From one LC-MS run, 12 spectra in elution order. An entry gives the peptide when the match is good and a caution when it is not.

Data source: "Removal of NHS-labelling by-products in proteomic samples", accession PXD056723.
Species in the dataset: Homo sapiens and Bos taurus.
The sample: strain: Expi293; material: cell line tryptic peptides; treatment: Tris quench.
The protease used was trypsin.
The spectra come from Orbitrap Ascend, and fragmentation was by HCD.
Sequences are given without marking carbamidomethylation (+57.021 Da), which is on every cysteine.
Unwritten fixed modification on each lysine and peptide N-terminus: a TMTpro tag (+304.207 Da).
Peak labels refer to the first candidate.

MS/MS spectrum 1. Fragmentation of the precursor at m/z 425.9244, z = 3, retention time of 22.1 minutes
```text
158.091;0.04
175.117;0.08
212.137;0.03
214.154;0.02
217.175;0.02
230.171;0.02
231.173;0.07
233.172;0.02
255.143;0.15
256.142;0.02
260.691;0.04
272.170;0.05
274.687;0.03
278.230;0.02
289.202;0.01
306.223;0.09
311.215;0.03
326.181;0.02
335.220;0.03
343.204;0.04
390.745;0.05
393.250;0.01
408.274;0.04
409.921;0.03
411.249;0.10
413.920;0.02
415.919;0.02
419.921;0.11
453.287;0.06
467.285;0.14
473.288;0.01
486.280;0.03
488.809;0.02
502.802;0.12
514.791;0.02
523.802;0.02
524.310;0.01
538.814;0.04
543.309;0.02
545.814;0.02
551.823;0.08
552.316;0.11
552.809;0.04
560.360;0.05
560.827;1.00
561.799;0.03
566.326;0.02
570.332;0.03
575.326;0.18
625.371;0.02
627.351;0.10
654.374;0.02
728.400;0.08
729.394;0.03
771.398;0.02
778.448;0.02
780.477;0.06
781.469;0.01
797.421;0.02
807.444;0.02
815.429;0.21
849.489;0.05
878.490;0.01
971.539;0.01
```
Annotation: 158.091 y(1)-NH3, 175.117 y(1), 255.143 y(2)-NH3, 272.170 y(2), 419.921 precursor-H2O+++, 778.448 b(4)
Rank 1: TLMQLLPR
Certainty: 20%
Could also be: SRGRPSRR - 10%
Another sequence also explains some of the peaks.

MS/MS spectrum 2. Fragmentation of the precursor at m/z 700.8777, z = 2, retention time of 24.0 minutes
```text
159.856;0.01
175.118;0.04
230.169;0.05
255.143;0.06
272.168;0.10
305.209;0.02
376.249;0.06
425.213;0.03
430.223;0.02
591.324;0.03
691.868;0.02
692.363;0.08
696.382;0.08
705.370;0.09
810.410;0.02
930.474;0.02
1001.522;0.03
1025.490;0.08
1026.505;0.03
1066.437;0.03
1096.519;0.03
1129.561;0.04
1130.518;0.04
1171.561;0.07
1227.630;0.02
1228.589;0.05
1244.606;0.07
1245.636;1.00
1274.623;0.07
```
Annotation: 175.118 y(1), 255.143 y(2)-NH3, 272.168 y(2), 305.209 whole tag, 376.249 b(1), 425.213 internal PGAAQ, 691.868 precursor-H2O++, 692.363 precursor-NH3++, 696.382 y(7), 705.370 b(4), 810.410 y(8), 930.474 b(7), 1001.522 b(8), 1025.490 y(10), 1129.561 b(9)
Rank 1: ASQNPGAAQPR
Certainty: 95%
Modifications: only the fixed ones
Elemental formula: C52[13C]7H98N18[15N]2O19
Explained intensity: 34%

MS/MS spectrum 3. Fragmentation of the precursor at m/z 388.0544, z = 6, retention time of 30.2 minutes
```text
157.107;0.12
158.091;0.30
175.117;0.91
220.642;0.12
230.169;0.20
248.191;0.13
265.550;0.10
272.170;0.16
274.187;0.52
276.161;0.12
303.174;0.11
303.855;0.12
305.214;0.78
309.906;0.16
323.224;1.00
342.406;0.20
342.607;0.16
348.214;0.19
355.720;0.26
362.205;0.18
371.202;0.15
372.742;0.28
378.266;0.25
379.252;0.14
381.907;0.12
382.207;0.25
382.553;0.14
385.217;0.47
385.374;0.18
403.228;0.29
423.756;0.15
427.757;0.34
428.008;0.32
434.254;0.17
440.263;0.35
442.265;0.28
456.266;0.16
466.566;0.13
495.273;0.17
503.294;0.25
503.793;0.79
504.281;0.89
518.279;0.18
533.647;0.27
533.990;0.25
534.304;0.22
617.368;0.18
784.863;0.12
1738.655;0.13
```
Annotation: no assignments
Rank 1: unassigned

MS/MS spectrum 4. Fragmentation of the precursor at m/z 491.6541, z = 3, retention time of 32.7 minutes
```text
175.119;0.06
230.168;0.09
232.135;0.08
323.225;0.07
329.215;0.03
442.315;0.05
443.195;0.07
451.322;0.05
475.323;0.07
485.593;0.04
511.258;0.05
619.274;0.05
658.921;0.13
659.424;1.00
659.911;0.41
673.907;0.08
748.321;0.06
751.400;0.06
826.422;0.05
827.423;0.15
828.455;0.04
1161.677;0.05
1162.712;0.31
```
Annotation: no assignments
Rank 1: unidentified

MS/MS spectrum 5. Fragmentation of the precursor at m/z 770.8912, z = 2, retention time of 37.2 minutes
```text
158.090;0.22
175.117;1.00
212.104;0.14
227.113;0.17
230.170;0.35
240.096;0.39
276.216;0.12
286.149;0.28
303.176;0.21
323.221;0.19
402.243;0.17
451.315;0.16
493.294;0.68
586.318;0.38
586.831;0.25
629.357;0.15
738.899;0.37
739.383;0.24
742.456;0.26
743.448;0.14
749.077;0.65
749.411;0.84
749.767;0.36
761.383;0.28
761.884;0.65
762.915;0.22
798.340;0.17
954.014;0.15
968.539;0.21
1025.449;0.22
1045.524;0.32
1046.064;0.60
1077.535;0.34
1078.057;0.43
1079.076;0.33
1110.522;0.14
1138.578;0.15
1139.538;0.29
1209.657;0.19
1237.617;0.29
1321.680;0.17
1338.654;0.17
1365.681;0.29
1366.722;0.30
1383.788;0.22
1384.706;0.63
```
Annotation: no assignments
Rank 1: no confident match

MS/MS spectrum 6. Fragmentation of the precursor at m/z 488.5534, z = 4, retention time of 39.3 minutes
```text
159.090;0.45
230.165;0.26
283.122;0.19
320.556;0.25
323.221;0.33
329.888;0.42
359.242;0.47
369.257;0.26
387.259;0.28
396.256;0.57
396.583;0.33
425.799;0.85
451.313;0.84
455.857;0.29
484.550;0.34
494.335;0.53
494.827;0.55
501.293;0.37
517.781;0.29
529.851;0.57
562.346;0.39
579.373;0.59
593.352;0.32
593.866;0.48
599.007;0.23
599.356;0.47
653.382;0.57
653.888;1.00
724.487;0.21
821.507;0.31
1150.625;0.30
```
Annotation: 159.090 immonium W, 329.888 b(3)+++, 369.257 b(1)++, 396.256 b(5)+++, 425.799 b(2)++, 451.313 y(1), 494.335 b(3)++, 529.851 b(4)++, 562.346 y(2)-NH3, 579.373 y(2), 593.866 b(5)++
Rank 1: KIHAQWQK
Certainty: 95%
Modifications: only the fixed ones
Elemental formula: C72[13C]21H150N18[15N]6O20
Explained intensity: 45%

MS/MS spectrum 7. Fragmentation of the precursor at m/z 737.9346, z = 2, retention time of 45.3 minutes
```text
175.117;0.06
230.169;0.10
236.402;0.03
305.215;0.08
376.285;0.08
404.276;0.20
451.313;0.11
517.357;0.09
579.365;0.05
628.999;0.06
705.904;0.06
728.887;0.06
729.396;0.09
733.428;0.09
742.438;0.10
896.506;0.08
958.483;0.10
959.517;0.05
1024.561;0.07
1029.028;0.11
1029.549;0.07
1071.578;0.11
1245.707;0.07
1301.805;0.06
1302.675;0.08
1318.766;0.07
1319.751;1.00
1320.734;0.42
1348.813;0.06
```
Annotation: 376.285 a(1), 404.276 b(1), 451.313 y(1), 517.357 b(2), 579.365 y(2), 733.428 b(4), 742.438 y(3), 1024.561 b(6), 1071.578 y(6)
Rank 1: VISEYQK
Certainty: 75%

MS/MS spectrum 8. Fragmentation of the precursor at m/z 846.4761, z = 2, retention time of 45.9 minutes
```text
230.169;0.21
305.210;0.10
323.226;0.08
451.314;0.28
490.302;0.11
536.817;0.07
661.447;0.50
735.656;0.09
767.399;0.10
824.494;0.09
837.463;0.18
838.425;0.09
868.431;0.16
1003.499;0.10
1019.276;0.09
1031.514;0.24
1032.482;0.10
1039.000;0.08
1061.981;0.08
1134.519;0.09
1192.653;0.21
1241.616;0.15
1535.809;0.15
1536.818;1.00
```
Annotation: 451.314 y(1), 490.302 b(2), 661.447 y(3), 767.399 b(4), 837.463 precursor-H2O++, 1031.514 b(6)
Rank 1: GQYNTYPIK
Certainty: 65%

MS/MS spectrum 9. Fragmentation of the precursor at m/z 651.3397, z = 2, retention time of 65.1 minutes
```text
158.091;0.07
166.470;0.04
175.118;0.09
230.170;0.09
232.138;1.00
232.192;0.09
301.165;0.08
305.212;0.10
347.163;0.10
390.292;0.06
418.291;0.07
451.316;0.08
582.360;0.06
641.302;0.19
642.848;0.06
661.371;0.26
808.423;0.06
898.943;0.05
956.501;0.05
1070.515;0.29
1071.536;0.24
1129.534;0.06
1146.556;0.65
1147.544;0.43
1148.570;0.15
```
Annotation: no assignments
Rank 1: no peptide assigned

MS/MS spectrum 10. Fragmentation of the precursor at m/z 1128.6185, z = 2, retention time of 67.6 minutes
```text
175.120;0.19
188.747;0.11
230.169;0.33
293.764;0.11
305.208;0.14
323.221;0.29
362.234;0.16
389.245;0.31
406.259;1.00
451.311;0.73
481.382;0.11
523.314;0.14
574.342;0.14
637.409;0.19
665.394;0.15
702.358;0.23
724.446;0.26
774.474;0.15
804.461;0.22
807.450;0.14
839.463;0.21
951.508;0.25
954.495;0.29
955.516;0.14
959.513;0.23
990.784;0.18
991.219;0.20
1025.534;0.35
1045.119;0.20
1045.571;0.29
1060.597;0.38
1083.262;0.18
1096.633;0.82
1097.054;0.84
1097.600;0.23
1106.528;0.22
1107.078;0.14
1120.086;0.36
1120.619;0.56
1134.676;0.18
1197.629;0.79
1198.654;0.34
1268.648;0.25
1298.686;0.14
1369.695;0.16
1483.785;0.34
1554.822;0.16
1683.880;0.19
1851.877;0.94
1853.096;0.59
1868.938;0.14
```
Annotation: no assignments
Rank 1: none found

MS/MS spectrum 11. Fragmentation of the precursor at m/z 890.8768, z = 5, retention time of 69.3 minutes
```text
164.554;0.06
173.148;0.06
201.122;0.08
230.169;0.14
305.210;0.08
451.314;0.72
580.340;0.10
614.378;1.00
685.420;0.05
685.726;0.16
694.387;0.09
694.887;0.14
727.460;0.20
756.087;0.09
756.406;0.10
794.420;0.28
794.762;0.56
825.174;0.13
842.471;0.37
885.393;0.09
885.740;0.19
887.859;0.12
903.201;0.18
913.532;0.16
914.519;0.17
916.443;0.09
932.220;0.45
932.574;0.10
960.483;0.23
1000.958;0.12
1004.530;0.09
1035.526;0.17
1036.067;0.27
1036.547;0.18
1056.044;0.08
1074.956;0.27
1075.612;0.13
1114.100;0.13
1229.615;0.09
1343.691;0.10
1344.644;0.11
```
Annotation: no assignments
Rank 1: unidentified

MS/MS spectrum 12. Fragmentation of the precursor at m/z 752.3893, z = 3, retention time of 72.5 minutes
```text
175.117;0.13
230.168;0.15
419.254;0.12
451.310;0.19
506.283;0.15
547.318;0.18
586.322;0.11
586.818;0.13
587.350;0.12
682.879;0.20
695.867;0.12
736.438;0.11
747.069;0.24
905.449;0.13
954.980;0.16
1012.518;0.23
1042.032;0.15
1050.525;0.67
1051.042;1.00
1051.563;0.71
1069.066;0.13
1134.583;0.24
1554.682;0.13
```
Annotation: no assignments
Rank 1: no peptide assigned